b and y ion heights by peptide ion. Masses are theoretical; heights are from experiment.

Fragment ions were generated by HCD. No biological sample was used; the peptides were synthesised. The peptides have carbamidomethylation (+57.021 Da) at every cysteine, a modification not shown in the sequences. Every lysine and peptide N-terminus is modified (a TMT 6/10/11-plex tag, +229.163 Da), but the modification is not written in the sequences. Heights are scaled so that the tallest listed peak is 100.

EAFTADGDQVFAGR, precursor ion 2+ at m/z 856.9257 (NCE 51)
Masse 175.119, Int. 42 [y1]
Masse 232.140, Int. 11 [y2]
Masse 303.178, Int. 10 [y3]
Masse 359.213, Int. 100 [b1]
Masse 430.250, Int. 65 [b2]
Masse 450.246, Int. 8 [y4]
Masse 549.314, Int. 27 [y5]
Masse 577.318, Int. 40 [b3]
Masse 677.373, Int. 13 [y6]
Masse 678.366, Int. 22 [b4]
Masse 749.403, Int. 5 [b5]
Masse 849.421, Int. 4 [y8]
Masse 864.430, Int. 9 [b6]
Masse 921.452, Int. 3 [b7]
Masse 1036.479, Int. 5 [b8]

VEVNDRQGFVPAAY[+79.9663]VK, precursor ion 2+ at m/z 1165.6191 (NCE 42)
Masse 329.239, Int. 42 [b1]
Masse 376.276, Int. 100 [y1]
Masse 458.281, Int. 64 [b2]
Masse 475.344, Int. 31 [y2]
Masse 557.350, Int. 23 [b3]
Masse 637.838, Int. 7 [b9²⁺]
Masse 671.393, Int. 17 [b4]
Masse 687.372, Int. 9 [b10²⁺]
Masse 718.374, Int. 8 [y3]
Masse 735.899, Int. 8 [b11²⁺]
Masse 771.417, Int. 14 [b12²⁺]
Masse 772.913, Int. 11 [y11²⁺]
Masse 786.419, Int. 54 [b5]
Masse 789.411, Int. 33 [y4]
Masse 806.936, Int. 12 [b13²⁺]
Masse 942.521, Int. 16 [b6]
Masse 957.501, Int. 37 [y6]
Masse 1127.601, Int. 7 [b8]
Masse 1274.669, Int. 7 [b9]
Masse 1373.737, Int. 7 [b10]

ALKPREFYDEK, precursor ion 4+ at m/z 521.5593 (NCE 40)
Masse 301.207, Int. 23 [b1]
Masse 342.239, Int. 12 [b5³⁺]
Masse 376.276, Int. 68 [y1]
Masse 385.253, Int. 16 [b6³⁺]
Masse 386.278, Int. 88 [b3²⁺]
Masse 414.291, Int. 14 [b2]
Masse 434.805, Int. 4 [b4²⁺]
Masse 488.631, Int. 6 [b8³⁺]
Masse 505.318, Int. 100 [y2]
Masse 512.855, Int. 4 [b5²⁺]
Masse 526.973, Int. 71 [b9³⁺]
Masse 595.010, Int. 4 [y10³⁺]
Masse 620.345, Int. 66 [y3]
Masse 650.911, Int. 4 [b7²⁺]
Masse 656.840, Int. 10 [y8²⁺]
Masse 771.549, Int. 4 [b3]
Masse 783.409, Int. 19 [y4]
Masse 789.956, Int. 27 [b9²⁺]
Masse 854.477, Int. 5 [b10²⁺]
Masse 930.477, Int. 8 [y5]
Masse 1059.520, Int. 4 [y6]

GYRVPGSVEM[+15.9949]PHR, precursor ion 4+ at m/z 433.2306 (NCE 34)
Masse 156.593, Int. 2 [y2²⁺]
Masse 175.119, Int. 43 [y1]
Masse 205.119, Int. 23 [y3²⁺]
Masse 278.637, Int. 3 [y4²⁺]
Masse 287.192, Int. 1 [b1]
Masse 303.682, Int. 13 [b3²⁺]
Masse 312.178, Int. 21 [y2]
Masse 353.216, Int. 5 [b4²⁺]
Masse 401.742, Int. 1 [b5²⁺]
Masse 409.231, Int. 100 [y3]
Masse 430.253, Int. 16 [b6²⁺]
Masse 450.255, Int. 3 [b2]
Masse 473.769, Int. 87 [b7²⁺]
Masse 513.245, Int. 2 [y9²⁺]
Masse 523.303, Int. 65 [b8²⁺]
Masse 556.266, Int. 6 [y4]
Masse 587.825, Int. 86 [b9²⁺]
Masse 661.342, Int. 4 [b10²⁺]
Masse 685.309, Int. 3 [y5]
Masse 946.531, Int. 2 [b7]

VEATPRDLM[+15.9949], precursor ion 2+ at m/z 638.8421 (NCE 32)
Masse 166.053, Int. 24 [y1]
Masse 279.137, Int. 6 [y2]
Masse 329.239, Int. 18 [b1]
Masse 442.264, Int. 13 [b6²⁺]
Masse 458.281, Int. 20 [b2]
Masse 499.777, Int. 68 [b7²⁺]
Masse 529.318, Int. 13 [b3]
Masse 556.319, Int. 39 [b8²⁺]
Masse 630.366, Int. 100 [b4]
Masse 647.318, Int. 6 [y5]
Masse 748.366, Int. 3 [y6]
Masse 819.403, Int. 9 [y7]
Masse 948.445, Int. 14 [y8]

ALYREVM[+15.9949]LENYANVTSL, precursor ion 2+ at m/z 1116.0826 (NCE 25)
Masse 219.134, Int. 2 [y2]
Masse 301.207, Int. 3 [b1]
Masse 320.182, Int. 4 [y3]
Masse 419.250, Int. 2 [y4]
Masse 533.293, Int. 4 [y5]
Masse 604.330, Int. 3 [y6]
Masse 675.868, Int. 3 [b9²⁺]
Masse 732.890, Int. 6 [b10²⁺]
Masse 767.393, Int. 2 [y7]
Masse 814.421, Int. 7 [b11²⁺]
Masse 849.940, Int. 17 [b12²⁺]
Masse 881.436, Int. 6 [y8]
Masse 906.961, Int. 54 [b13²⁺]
Masse 956.495, Int. 100 [b14²⁺]
Masse 961.567, Int. 4 [b6]
Masse 1007.019, Int. 71 [b15²⁺]
Masse 1050.535, Int. 33 [b16²⁺]
Masse 1108.602, Int. 9 [b7]
Masse 1221.686, Int. 5 [b8]
Masse 1270.598, Int. 2 [y11]
Masse 1350.729, Int. 9 [b9]
Masse 1627.835, Int. 4 [b11]
Masse 1698.872, Int. 5 [b12]
Masse 1812.915, Int. 3 [b13]

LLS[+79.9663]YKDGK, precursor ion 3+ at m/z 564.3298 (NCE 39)
Masse 343.254, Int. 69 [b1]
Masse 376.276, Int. 23 [y1]
Masse 433.297, Int. 100 [y2]
Masse 453.295, Int. 14 [y4²⁺]
Masse 456.338, Int. 28 [b2]
Masse 534.826, Int. 38 [y5²⁺]
Masse 548.324, Int. 29 [y3]
Masse 629.846, Int. 3 [b6²⁺]

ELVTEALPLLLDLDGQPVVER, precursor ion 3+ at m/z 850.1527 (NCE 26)
Masse 175.119, Int. 6 [y1]
Masse 304.162, Int. 17 [y2]
Masse 392.719, Int. 2 [y7²⁺]
Masse 403.230, Int. 12 [y3]
Masse 571.365, Int. 4 [b3]
Masse 599.351, Int. 61 [y5]
Masse 672.413, Int. 2 [b4]
Masse 677.372, Int. 1 [y12²⁺]
Masse 727.410, Int. 7 [y6]
Masse 782.441, Int. 16 [y14²⁺]
Masse 784.431, Int. 32 [y7]
Masse 801.456, Int. 9 [b5]
Masse 872.493, Int. 35 [b6]
Masse 874.501, Int. 4 [y16²⁺]
Masse 899.458, Int. 32 [y8]
Masse 985.577, Int. 100 [b7]
Masse 1012.542, Int. 15 [y9]
Masse 1127.569, Int. 29 [y10]
Masse 1195.714, Int. 12 [b9]
Masse 1240.653, Int. 18 [y11]
Masse 1308.798, Int. 5 [b10]
Masse 1353.737, Int. 5 [y12]
Masse 1421.882, Int. 2 [b11]
Masse 1536.909, Int. 2 [b12]
Masse 1563.874, Int. 7 [y14]

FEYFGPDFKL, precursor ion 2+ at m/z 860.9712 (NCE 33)
Masse 377.239, Int. 44 [b1]
Masse 424.758, Int. 1 [y5²⁺]
Masse 489.360, Int. 21 [y2]
Masse 506.281, Int. 77 [b2]
Masse 636.428, Int. 100 [y3]
Masse 669.345, Int. 53 [b3]
Masse 751.455, Int. 3 [y4]
Masse 795.424, Int. 51 [b9²⁺]
Masse 816.413, Int. 49 [b4]
Masse 848.508, Int. 33 [y5]
Masse 873.434, Int. 31 [b5]
Masse 905.529, Int. 58 [y6]
Masse 970.487, Int. 1 [b6]
Masse 1052.598, Int. 30 [y7]
Masse 1085.514, Int. 49 [b7]
Masse 1215.661, Int. 22 [y8]
Masse 1232.583, Int. 5 [b8]
Masse 1344.704, Int. 13 [y9]

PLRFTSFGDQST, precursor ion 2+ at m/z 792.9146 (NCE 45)
Masse 120.066, Int. 61 [y1]
Masse 207.098, Int. 12 [y2]
Masse 327.223, Int. 8 [b1]
Masse 440.307, Int. 68 [b2]
Masse 466.282, Int. 19 [b6²⁺]
Masse 539.816, Int. 8 [b7²⁺]
Masse 568.327, Int. 21 [b8²⁺]
Masse 596.408, Int. 15 [b3]
Masse 625.840, Int. 100 [b9²⁺]
Masse 689.869, Int. 5 [b10²⁺]
Masse 844.524, Int. 4 [b5]
Masse 931.556, Int. 8 [b6]
Masse 1135.646, Int. 4 [b8]
Masse 1250.673, Int. 21 [b9]

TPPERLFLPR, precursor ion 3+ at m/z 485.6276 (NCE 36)
Masse 175.119, Int. 54 [y1]
Masse 193.132, Int. 1 [y3²⁺]
Masse 272.172, Int. 37 [y2]
Masse 331.218, Int. 90 [b1]
Masse 385.256, Int. 31 [y3]
Masse 401.258, Int. 55 [y6²⁺]
Masse 405.737, Int. 39 [b5²⁺]
Masse 428.271, Int. 10 [b2]
Masse 462.279, Int. 12 [b6²⁺]
Masse 465.780, Int. 2 [y7²⁺]
Masse 514.306, Int. 15 [y8²⁺]
Masse 532.324, Int. 71 [y4]
Masse 535.813, Int. 54 [b7²⁺]
Masse 562.832, Int. 100 [y9²⁺]
Masse 592.355, Int. 66 [b8²⁺]
Masse 640.882, Int. 19 [b9²⁺]
Masse 645.408, Int. 61 [y5]
Masse 654.366, Int. 32 [b4]
Masse 1027.605, Int. 5 [y8]
Masse 1070.620, Int. 4 [b7]
Masse 1124.657, Int. 3 [y9]

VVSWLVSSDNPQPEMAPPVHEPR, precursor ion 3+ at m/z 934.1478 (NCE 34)
Masse 175.119, Int. 2 [y1]
Masse 269.640, Int. 2 [y4²⁺]
Masse 272.172, Int. 36 [y2]
Masse 329.239, Int. 12 [b1]
Masse 367.701, Int. 3 [y6²⁺]
Masse 401.214, Int. 6 [y3]
Masse 416.227, Int. 30 [y7²⁺]
Masse 428.307, Int. 17 [b2]
Masse 451.746, Int. 2 [y8²⁺]
Masse 515.339, Int. 14 [b3]
Masse 538.273, Int. 10 [y4]
Masse 630.314, Int. 17 [y11²⁺]
Masse 637.342, Int. 3 [y5]
Masse 701.418, Int. 36 [b4]
Masse 734.394, Int. 13 [y6]
Masse 742.869, Int. 4 [y13²⁺]
Masse 814.502, Int. 74 [b5]
Masse 831.447, Int. 79 [y7]
Masse 902.484, Int. 22 [y8]
Masse 913.571, Int. 60 [b6]
Masse 1000.603, Int. 15 [b7]
Masse 1033.525, Int. 15 [y9]
Masse 1162.567, Int. 6 [y10]
Masse 1202.662, Int. 20 [b9]
Masse 1259.620, Int. 100 [y11]
Masse 1316.705, Int. 31 [b10]
Masse 1387.679, Int. 4 [y12]
Masse 1484.731, Int. 6 [y13]
Masse 1541.816, Int. 4 [b12]

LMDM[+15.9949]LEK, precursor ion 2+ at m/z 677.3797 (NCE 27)
Masse 343.254, Int. 50 [b1]
Masse 376.276, Int. 50 [y1]
Masse 589.322, Int. 100 [b3]
Masse 765.438, Int. 25 [y4]